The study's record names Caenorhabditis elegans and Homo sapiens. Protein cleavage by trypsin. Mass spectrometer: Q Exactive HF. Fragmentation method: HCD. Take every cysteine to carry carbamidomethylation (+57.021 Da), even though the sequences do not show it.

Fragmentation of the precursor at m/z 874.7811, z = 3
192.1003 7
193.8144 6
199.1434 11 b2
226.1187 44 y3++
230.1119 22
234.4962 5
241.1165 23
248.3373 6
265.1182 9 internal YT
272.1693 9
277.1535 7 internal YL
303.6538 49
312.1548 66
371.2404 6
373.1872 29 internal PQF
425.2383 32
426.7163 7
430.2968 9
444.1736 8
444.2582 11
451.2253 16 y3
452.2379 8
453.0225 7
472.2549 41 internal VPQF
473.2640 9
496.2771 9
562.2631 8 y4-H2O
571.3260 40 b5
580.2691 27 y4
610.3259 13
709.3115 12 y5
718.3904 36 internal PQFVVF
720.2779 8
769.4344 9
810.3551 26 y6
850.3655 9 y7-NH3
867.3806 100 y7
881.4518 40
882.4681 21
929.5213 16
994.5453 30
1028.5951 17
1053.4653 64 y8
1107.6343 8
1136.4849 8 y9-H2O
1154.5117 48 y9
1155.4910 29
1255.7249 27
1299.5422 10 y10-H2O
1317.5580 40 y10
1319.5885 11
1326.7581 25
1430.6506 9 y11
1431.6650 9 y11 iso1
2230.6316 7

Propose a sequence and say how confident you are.
1) VVPQFVVFYLIYTWGTEEFER (confident)